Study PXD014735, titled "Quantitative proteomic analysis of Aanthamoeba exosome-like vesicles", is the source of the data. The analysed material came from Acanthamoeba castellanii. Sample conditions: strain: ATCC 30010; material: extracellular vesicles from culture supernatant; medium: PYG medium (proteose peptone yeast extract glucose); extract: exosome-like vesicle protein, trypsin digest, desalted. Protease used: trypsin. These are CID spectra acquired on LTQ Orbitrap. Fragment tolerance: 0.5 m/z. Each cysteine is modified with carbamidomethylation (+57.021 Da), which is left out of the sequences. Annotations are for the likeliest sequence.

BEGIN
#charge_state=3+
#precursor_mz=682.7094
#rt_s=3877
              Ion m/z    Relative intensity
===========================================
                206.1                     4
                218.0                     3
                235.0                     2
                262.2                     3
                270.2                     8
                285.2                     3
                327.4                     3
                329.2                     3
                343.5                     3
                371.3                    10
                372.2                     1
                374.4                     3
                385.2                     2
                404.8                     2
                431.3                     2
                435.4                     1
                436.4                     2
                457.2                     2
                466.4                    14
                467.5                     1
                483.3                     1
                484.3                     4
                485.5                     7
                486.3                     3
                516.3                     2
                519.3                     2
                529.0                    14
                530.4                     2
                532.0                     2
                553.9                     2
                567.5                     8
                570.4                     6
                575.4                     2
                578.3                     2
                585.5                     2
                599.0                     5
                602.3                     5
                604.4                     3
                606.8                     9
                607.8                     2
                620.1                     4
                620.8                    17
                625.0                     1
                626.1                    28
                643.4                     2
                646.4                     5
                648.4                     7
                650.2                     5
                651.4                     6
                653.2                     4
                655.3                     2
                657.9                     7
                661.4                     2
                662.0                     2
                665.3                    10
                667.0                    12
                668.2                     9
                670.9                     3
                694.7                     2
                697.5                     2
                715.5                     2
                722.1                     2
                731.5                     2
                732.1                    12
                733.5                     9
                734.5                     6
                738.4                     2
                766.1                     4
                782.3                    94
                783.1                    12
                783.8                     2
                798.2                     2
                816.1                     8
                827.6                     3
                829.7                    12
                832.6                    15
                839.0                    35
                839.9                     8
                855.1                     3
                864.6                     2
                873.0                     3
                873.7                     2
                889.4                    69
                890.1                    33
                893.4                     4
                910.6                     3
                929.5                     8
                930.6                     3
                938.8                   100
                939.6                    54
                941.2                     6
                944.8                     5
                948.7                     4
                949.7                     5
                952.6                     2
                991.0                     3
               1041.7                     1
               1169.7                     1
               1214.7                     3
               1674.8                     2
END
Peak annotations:
y(6): 604.4
y(7): 733.5
y(8): 832.6
y(9)++: 485.5
y(10)++: 529.0
y(11): 1169.7
y(12)++: 667.0
y(14)++: 782.3
y(16)++: 889.4
y(17)++: 938.8
y(17)+++: 626.1
b(3): 270.2
b(4): 371.3
b(5): 484.3
b(11): 1214.7
b(13)++: 722.1
b(15)++: 816.1
y(3)-H2O: 285.2
y(7)-H2O: 715.5
y(15)-H2O++: 829.7
b(5)-H2O: 466.4
b(6)-H2O: 567.5
b(4) isotope: 372.2
b(5)-H2O isotope: 467.5
Peptide matches:
  AVVTITEYLSHVESTLVGK, 99%
PTMs: none | Theoretical neutral mass: 2045.1045 Da | Precursor error: +0.9 ppm | Share of listed intensity explained: 52% | Cleavages seen: 12 of 18 | Protein: Transmembrane protein (ACA1_373540, L8GJC3) | Observed mass: 2045.106 Da